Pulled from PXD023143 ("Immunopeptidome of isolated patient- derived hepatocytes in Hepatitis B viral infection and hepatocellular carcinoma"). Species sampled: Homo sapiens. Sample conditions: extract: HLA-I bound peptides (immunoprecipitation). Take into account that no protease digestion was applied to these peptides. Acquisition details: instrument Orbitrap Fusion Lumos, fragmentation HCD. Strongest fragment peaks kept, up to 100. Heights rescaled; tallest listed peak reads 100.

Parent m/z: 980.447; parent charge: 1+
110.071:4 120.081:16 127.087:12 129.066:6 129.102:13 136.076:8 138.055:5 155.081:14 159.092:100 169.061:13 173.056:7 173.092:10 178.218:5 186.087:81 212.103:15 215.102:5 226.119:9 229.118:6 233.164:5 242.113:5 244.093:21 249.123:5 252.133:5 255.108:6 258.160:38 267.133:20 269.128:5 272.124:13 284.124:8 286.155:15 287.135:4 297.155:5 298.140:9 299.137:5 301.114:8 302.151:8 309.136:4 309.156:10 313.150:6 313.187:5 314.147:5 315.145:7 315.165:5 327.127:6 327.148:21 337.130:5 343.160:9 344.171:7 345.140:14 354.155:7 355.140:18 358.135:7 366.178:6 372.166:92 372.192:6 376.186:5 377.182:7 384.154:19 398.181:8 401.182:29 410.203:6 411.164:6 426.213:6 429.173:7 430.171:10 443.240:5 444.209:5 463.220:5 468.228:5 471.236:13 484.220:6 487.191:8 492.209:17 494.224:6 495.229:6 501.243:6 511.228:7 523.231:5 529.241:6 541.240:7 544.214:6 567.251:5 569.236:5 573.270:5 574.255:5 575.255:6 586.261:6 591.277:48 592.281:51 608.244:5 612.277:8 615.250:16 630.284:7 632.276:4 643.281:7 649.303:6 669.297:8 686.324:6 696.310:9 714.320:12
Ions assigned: 120.081 (Imm-F); 159.092 (Imm-W); 186.087 (b2); 244.093 (int(DGA)); 249.123 (y2-H2O); 267.133 (y2); 272.124 (int(VDG)); 343.160 (int(VDGA)); 344.171 (a3); 345.140 (int(DGAT)); 372.166 (b3); 377.182 (y4-H2O); 401.182 (int(WVD)); 443.240 (a4); 471.236 (b4); 492.209 (y5-H2O); 529.241 (int(QWVD)); 569.236 (b5-NH3); 586.261 (b5); 591.277 (y6-H2O); 643.281 (b6); 686.324 (a7); 696.310 (b7-H2O); 714.320 (b7)
Call: GQWVDGATF - almost certain
Modifications: none; Formula: C45H61N11O14; Backbone bonds with an ion: 6 of 8; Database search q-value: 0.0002; Source protein: C-type lectin domain family 2 member B (CLEC2B, Q92478); Position in protein: 103-111; Protein's organism: Homo sapiens